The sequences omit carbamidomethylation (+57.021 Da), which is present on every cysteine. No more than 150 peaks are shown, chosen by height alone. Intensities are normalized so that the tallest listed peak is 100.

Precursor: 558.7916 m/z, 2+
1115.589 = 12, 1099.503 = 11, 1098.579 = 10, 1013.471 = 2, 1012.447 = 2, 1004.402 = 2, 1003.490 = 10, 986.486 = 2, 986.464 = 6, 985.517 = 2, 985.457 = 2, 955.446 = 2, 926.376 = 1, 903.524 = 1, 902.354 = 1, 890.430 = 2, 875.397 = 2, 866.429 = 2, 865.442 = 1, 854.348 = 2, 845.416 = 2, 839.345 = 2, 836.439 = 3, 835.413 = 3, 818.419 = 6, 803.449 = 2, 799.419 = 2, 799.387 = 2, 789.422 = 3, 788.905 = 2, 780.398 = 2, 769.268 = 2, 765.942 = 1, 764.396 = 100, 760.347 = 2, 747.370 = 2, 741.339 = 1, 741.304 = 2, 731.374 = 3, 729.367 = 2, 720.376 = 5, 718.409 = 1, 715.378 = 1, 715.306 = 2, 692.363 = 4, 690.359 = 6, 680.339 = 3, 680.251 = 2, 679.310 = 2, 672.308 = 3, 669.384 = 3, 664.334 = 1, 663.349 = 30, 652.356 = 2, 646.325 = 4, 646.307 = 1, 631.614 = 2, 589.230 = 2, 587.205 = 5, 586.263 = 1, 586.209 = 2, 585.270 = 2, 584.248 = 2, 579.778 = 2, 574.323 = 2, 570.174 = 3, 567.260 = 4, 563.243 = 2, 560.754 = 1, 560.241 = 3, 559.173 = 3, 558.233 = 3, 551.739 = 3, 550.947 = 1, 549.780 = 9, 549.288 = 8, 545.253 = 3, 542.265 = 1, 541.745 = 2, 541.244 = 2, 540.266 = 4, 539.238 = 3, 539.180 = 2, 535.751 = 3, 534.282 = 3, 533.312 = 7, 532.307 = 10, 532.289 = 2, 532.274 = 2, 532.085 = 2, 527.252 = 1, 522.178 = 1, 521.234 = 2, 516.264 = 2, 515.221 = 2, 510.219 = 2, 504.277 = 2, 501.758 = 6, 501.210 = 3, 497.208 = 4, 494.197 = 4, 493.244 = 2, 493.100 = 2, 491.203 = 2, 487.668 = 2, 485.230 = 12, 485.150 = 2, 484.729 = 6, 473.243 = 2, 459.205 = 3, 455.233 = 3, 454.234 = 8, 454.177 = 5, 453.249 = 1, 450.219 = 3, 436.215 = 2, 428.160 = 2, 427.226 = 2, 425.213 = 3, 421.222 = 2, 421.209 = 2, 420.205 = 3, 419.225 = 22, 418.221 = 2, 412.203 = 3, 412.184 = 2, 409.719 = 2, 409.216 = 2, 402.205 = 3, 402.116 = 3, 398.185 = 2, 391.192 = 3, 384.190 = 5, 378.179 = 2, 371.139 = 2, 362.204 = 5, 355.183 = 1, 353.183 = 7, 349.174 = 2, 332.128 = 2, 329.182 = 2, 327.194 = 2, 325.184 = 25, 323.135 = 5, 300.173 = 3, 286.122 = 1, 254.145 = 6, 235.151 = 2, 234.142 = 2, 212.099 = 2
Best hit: IN[-17.0265]AATMIGQSK
Confidence: moderate
Peak annotations: 234.142: y2+ | 353.183: b4+ | 362.204: y3+ | 409.216: y8-H2O++ | 409.719: y8-H2O++ isotope | 418.221: y8++ | 419.225: y4+ | 436.215: b5-H2O+ | 454.234: b5+ | 455.233: b5+ isotope | 493.244: y10-H2O++ | 532.307: y5+ | 549.780: precursor-H2O++ | 567.260: b6-H2O+ | 585.270: b6+ | 646.325: y6-NH3+ | 663.349: y6+ | 680.339: b7-H2O+ | 747.370: y7-NH3+ | 764.396: y7+ | 986.464: y10-NH3+ | 1003.490: y10+

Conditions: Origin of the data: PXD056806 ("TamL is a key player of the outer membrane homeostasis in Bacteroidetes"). Sample: Flavobacterium johnsoniae. Enzyme: trypsin. The spectra were recorded on timsTOF Pro.